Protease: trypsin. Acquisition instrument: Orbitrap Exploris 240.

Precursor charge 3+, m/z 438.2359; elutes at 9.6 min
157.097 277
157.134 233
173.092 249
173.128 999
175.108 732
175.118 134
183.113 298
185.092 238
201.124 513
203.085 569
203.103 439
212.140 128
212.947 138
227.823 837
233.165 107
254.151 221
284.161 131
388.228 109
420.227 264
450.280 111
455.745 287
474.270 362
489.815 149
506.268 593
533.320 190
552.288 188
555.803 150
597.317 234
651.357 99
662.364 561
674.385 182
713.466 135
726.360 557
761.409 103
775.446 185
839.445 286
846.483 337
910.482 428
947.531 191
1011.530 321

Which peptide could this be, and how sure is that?
  TTVTAIEM(ox)FRK, 99%

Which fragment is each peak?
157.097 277 none
157.134 233 none
173.092 249 none
173.128 999 none
175.108 732 a2
175.118 134 none
183.113 298 none
185.092 238 b2-H2O
201.124 513 none
203.085 569 none
203.103 439 b2
212.140 128 none
212.947 138 none
227.823 837 none
233.165 107 none
254.151 221 none
284.161 131 b3-H2O
388.228 109 y6-CH4SO^2
420.227 264 y6^2
450.280 111 y3
455.745 287 y7^2
474.270 362 y8-CH4SO^2
489.815 149 none
506.268 593 y8^2
533.320 190 y4-CH4SO
552.288 188 none
555.803 150 y9^2
597.317 234 y4
651.357 99 none
662.364 561 y5-CH4SO
674.385 182 none
713.466 135 none
726.360 557 y5
761.409 103 none
775.446 185 y6-CH4SO
839.445 286 y6
846.483 337 y7-CH4SO
910.482 428 y7
947.531 191 y8-CH4SO
1011.530 321 y8

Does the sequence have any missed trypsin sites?
Yes; the enzyme missed 1, after R10.

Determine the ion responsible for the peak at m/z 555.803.
That peak, m/z 555.803, is y9^2: the last 9 residues (VTAIEMFRK), charge 2+.

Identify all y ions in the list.
y3, y4, y5, y6, y7, y8 and y9.

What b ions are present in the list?
b2.